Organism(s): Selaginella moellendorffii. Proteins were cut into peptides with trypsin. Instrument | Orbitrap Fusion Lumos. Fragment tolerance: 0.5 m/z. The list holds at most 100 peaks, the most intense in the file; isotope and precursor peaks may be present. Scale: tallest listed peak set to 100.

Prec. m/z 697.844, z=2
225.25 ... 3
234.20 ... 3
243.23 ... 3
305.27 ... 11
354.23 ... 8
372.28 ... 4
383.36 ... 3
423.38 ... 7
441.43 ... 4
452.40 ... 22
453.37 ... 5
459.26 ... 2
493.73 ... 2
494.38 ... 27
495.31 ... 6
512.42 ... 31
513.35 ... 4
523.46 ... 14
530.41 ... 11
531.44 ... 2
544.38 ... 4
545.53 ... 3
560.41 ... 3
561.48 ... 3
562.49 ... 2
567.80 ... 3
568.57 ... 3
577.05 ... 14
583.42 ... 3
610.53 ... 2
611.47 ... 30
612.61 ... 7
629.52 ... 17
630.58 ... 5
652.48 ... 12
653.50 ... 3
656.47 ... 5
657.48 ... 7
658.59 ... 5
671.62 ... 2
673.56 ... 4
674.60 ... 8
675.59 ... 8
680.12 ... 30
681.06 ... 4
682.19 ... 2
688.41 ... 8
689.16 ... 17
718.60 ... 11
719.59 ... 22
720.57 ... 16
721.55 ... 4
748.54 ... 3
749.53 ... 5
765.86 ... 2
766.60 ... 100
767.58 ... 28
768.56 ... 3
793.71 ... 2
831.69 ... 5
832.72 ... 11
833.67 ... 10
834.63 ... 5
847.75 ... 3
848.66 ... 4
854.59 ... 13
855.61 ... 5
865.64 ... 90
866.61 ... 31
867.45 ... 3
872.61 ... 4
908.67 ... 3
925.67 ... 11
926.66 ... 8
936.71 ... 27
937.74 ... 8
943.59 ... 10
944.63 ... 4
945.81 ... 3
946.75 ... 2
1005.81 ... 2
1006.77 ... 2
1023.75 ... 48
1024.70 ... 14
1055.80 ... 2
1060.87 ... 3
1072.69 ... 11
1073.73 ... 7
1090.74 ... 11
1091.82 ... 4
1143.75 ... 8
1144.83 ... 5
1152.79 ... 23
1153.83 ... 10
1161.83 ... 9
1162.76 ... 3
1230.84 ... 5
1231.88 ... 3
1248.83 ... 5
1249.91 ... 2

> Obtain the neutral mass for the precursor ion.
It is 1393.673 Da, since (m/z − 1.00728) × 2 gives that value.

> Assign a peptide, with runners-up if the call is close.
1) ELESAVNEAFASK [0.99]

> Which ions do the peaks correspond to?
y7 (766.60), y8 (865.64), y10 (1023.75), b5-H2O or y10++ (512.42), y8 iso1 (866.61), b6-H2O (611.47), y7 iso1 (767.58), y9 (936.71), y11 (1152.79), y4 (452.40), b6 (629.52), precursor-H2O++ (689.16), y5 (523.46), y10 iso1 (1024.70), y11++ (577.05), b8-H2O (854.59), y6 (652.48), b5 (530.41), b10 (1090.74), b9-H2O (925.67), b10-H2O (1072.69), y3 (305.27), b9 (943.59), y11 iso1 (1153.83), b11 (1161.83), b11-H2O (1143.75), y9 iso1 (937.74), b6-H2O iso1 (612.61), y7-NH3 (749.53), b6 iso1 (630.58), b12-H2O (1230.84), y4 iso1 (453.37), b3 (372.28), b9 iso1 (944.63), b4-H2O (441.43), b10 iso1 (1091.82), b8 (872.61), y8-NH3 (848.66), y6 iso1 (653.50), b12-H2O iso1 (1231.88), b2-H2O (225.25), b11 iso1 (1162.76), b2 (243.23), y7-H2O (748.54), b5 iso1 (531.44)

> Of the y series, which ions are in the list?
y3, y4, y5, y6, y7, y8, y9, y10 and y11.

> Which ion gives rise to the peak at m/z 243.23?
m/z: 243.23 | Ion: b2 | Description: the first 2 residues (EL), charge 1+